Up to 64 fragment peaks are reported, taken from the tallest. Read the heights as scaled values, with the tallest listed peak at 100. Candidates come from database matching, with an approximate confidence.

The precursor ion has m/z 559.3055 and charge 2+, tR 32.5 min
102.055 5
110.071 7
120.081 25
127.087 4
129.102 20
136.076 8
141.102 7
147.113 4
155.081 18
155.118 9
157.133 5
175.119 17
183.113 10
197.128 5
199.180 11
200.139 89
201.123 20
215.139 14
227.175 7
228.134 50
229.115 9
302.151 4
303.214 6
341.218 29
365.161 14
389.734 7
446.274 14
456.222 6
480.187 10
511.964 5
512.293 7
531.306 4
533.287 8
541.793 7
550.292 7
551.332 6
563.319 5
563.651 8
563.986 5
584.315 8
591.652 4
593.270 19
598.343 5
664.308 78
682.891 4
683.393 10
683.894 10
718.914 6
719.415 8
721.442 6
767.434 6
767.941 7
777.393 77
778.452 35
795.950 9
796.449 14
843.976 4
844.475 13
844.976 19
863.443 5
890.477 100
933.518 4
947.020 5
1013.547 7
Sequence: NILIAIDCSR (confidence 0.99)
PTMs: none
Precursor mass error: +0.3 ppm
Bonds covered: 7 of 9
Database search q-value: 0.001
Organism: Akkermansia muciniphila
Residues whose order the peaks leave open: N1-I2, C8-S9
Fragment assignments: y1 = 175.119, y3 = 365.161, y4 = 480.187, y5 = 593.270, y6 = 664.308, y7 = 777.393, y8 = 890.477, b2 = 228.134, b3 = 341.218, a2 = 200.139, internal IL-CO = 199.180, internal IL = 227.175

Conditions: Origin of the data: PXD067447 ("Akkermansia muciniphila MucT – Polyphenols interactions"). The sample is from Akkermansia muciniphila ATCC BAA-835. Recorded for this sample: strain: MucT (ATCC BAA-835); material: cells; medium: basal medium; treatment: vehicle control; time: 12 h. Digested with trypsin. Instrument: Orbitrap Exploris 480 (fragmentation by HCD).